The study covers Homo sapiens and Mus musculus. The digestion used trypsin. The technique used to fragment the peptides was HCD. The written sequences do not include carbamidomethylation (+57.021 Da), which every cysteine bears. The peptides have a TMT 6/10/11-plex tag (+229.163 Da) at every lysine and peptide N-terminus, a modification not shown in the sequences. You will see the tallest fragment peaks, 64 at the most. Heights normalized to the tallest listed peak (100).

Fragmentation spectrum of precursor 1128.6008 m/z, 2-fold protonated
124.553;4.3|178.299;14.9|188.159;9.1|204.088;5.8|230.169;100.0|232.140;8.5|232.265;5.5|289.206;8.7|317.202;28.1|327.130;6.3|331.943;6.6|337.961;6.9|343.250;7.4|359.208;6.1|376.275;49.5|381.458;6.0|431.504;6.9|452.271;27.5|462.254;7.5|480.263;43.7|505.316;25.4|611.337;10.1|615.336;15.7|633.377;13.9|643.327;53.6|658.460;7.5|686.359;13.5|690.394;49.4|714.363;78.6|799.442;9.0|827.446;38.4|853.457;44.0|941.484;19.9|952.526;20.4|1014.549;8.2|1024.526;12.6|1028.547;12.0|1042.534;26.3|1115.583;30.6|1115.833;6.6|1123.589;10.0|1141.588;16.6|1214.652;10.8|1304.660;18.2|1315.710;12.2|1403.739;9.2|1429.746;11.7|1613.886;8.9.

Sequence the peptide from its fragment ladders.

The precursor m/z of 1128.6008 at charge 2+ translates to a neutral mass of 2255.187 Da.

y ions: C-terminus first, starting mass water plus a proton (19.018):
y1 376.275: +357.257 = K(+229.16)
y2 505.316: +129.041 = E
y3 633.377: +128.061 = Q
y4 690.394: +57.017 = G
y5 853.457: +163.063 = Y
y6 952.526: +99.069 = V
y7 1115.583: +163.057 = Y
y8 1214.652: +99.069 = V
y9 1315.710: +101.058 = T
y10 1429.746: +114.036 = N
y12 1613.886: +184.140 = possibly A + L/I
From the final y ion to the full peptide (MH+): 642.31 = an unread stretch

The b series goes from the N-terminus, and its starting value is a proton (1.007):
b1 317.202: +316.195 = S with the terminal +229.16
b2 480.263: +163.061 = Y
b3 643.327: +163.064 = Y
b4 714.363: +71.036 = A
b5 827.446: +113.083 = L/I
b6 941.484: +114.038 = N
b7 1042.534: +101.050 = T
b8 1141.588: +99.054 = V
b9 1304.660: +163.072 = Y
b10 1403.739: +99.079 = V

Match = SYYAINTVYVYGQEK, mass (calc.) = 2255.188 Da. The mass differences alone cannot distinguish L from I.

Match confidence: 0.99
Identified fragments:
376.275 → y1
505.316 → y2
633.377 → y3
690.394 → y4
853.457 → y5
952.526 → y6
1115.583 → y7
1214.652 → y8
1315.710 → y9
1429.746 → y10
1613.886 → y12
317.202 → b1
480.263 → b2
643.327 → b3
714.363 → b4
827.446 → b5
941.484 → b6
1042.534 → b7
1141.588 → b8
1304.660 → b9
1403.739 → b10
462.254 → b2-H2O
1024.526 → b7-H2O
1123.589 → b8-H2O
289.206 → a1
452.271 → a2
615.336 → a3
327.130 → YY internal
230.169 → cleaved tag